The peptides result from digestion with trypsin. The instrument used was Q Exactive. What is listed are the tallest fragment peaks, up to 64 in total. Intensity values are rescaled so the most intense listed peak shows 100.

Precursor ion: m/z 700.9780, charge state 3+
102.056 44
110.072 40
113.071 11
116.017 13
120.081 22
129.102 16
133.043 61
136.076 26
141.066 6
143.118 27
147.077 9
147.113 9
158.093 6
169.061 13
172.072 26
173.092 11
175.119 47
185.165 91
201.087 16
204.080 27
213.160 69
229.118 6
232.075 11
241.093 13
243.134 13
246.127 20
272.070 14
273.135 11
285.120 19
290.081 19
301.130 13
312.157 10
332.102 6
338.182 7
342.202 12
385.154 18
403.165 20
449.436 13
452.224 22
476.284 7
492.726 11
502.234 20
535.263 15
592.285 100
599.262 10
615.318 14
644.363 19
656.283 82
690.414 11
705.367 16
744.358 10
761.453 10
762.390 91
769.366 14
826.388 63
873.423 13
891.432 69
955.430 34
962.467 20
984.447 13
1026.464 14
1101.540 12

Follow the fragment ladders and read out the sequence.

The precursor ion (m/z 700.9780, charge 3+) has a neutral mass of 2099.912 Da.

For the y series, read from the C-terminus and start from water plus a proton (19.018):
y1 175.119: +156.101 = R
y2 338.182: +163.063 = Y
y3 452.224: +114.042 = N
y4 599.262: +147.038 = M(+15.99)
y5 656.283: +57.021 = G
y6 769.366: +113.083 = L/I
y7 826.388: +57.022 = G
y8 955.430: +129.042 = E
y9 1026.464: +71.034 = A
Between the last y ion and the whole peptide (MH+): 1074.46 = an unresolved gap

The b ions, taken from the N-terminus, build up from a proton (1.007):
b2 213.160: +212.153 = a gap that may be L/I + V (this step gives no order)
b3 342.202: +129.042 = E
b4 502.234: +160.032 = C(+57.02)
b5 615.318: +113.084 = L/I
b6 744.358: +129.040 = E

From b 744.358, y 1026.464 and the neutral mass: 331.10 = an unresolved gap

That gives [212.153]EC[Carbamidomethyl]LE[331.10]AEGLGM[Oxidation]NYR; these steps do not settle the rest. Read L as L or I.

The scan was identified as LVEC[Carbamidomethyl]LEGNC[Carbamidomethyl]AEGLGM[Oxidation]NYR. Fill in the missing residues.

212.153: LV, 212.152 by calculation
331.10: GNC[Carbamidomethyl], 331.095 by calculation
Calculated mass 2099.907 Da; observed 2099.912 Da.

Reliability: secure
Ion assignments:
102.056,imm(E)
133.043,imm(C(cam))
136.076,imm(Y)
158.093,y1-NH3
175.119,y1
185.165,a2
213.160,b2
332.102,internal GNC[Carbamidomethyl]
338.182,y2
342.202,b3
385.154,internal EC[Carbamidomethyl]L-H2O
403.165,internal EC[Carbamidomethyl]L
452.224,y3
502.234,b4
535.263,y4-CH4SO
592.285,y5-CH4SO
599.262,y4
615.318,b5
656.283,y5
705.367,y6-CH4SO
744.358,b6
762.390,y7-CH4SO
769.366,y6
826.388,y7
891.432,y8-CH4SO
955.430,y8
962.467,y9-CH4SO
1026.464,y9